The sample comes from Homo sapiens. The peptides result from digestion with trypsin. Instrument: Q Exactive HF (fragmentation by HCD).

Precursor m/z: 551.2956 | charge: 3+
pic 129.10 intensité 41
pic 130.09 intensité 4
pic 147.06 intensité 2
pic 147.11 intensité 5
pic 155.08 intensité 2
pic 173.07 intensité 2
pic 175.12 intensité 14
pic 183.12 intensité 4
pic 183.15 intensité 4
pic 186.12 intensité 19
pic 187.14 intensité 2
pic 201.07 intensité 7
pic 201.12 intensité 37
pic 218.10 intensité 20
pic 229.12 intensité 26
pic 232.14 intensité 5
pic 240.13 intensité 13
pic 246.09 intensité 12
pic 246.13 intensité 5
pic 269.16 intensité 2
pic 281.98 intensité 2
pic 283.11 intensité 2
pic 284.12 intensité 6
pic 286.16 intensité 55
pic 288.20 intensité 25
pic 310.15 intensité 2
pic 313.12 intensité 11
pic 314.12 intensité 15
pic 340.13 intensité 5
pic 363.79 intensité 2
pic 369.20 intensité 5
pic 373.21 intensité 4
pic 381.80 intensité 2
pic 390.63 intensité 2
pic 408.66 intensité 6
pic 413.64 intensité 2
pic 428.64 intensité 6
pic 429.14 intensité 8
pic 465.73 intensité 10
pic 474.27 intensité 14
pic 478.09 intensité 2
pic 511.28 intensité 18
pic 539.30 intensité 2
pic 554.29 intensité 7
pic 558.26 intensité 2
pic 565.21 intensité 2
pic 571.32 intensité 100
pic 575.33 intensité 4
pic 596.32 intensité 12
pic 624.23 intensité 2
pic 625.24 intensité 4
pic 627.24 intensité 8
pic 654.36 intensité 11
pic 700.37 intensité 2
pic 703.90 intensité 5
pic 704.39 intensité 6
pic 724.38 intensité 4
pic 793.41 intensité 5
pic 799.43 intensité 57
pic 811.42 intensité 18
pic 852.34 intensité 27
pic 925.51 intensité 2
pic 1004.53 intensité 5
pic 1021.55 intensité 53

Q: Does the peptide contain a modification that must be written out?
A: Yes, the peptide is modified: propionamide on C2.

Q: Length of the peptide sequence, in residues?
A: Peptide length = 16 residues.

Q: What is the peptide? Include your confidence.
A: AC(pam)VTGKPISQGGIHGR
Chance of being right: 99%

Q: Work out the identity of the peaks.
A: 175.12 (y1); 218.10 (a2); 232.14 (y2); 246.09 (b2); 369.20 (y3); 511.28 (y10(2+)); 539.30 (y5); 575.33 (y11(2+)); 596.32 (y6); 654.36 (y13(2+)); 703.90 (y14(2+)); 704.39 (y14(2+) iso1); 724.38 (y7); 793.41 (y8-18); 811.42 (y8); 1004.53 (y10-17); 1021.55 (y10)

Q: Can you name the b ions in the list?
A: b2.

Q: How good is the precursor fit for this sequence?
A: theoretical_mz=551.2947; error=+1.5 ppm.